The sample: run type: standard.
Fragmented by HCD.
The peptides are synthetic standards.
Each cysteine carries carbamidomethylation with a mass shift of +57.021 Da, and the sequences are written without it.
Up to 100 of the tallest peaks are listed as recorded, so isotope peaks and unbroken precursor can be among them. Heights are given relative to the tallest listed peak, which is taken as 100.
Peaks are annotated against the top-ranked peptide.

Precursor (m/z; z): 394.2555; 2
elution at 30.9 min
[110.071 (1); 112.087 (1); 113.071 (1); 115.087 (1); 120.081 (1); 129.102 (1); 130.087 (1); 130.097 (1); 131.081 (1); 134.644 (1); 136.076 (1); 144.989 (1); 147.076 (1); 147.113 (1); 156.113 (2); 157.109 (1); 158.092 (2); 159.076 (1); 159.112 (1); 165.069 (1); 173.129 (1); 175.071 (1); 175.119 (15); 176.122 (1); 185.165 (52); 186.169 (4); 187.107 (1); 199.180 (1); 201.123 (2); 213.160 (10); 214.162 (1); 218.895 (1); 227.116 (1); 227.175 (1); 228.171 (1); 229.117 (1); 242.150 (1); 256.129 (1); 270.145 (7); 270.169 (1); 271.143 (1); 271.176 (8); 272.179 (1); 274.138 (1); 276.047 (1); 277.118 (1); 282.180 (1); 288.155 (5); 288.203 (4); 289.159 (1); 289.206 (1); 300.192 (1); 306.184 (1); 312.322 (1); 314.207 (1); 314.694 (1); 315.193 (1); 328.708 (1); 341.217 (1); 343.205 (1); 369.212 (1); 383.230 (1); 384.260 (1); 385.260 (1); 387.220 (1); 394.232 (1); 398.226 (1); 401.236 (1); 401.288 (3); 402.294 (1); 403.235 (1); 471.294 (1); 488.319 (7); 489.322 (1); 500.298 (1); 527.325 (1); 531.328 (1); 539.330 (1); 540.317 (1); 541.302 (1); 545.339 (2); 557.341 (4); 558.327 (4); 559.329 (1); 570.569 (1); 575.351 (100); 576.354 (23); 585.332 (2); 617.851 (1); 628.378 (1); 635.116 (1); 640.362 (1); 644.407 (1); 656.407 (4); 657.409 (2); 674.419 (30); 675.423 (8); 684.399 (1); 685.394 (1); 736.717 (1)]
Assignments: [(575.351, "y5"), (185.165, "a2"), (674.419, "y6"), (576.354, "y5+i"), (175.119, "y1"), (213.160, "b2"), (271.176, "y2-NH3"), (675.423, "y6+i"), (488.319, "y4"), (270.145, "internal-SSI-H2O"), (288.155, "internal-SSI"), (557.341, "y5-H2O"), (558.327, "y5-NH3"), (656.407, "y6-H2O"), (186.169, "a2+i"), (288.203, "y2"), (401.288, "y3"), (201.123, "internal-SI"), (657.409, "y6-H2O+i"), (158.092, "y1-NH3"), (489.322, "y4+i"), (401.236, "internal-SSIL"), (384.260, "y3-NH3"), (369.212, "b4-H2O"), (559.329, "y5-NH3+i"), (176.122, "y1+i"), (187.107, "internal-VS"), (256.129, "internal-VSS-H2O"), (227.175, "internal-IL"), (272.179, "y2-NH3+i"), (274.138, "internal-VSS"), (300.192, "b3"), (214.162, "b2+i"), (175.071, "internal-SS"), (387.220, "b4"), (402.294, "y3+i"), (112.087, "imm. R-NH3"), (282.180, "b3-H2O"), (328.708, "y6-H2O^2"), (471.294, "y4-NH3"), (314.207, "internal-SIL"), (385.260, "y3-NH3+i"), (289.159, "internal-SSI+i"), (159.112, "internal-VS-CO"), (157.109, "y1-H2O"), (289.206, "y2+i"), (199.180, "internal-IL-CO"), (173.129, "internal-SI-CO"), (147.076, "internal-SS-CO")]
First choice: IVSSILR [99%]
Molecular formula: C35H66N10O10; Calculated monoisotopic mass: 786.4963 Da; Error: +0.1 ppm; Bonds covered: 6 of 6; Neutral mass: 786.496 Da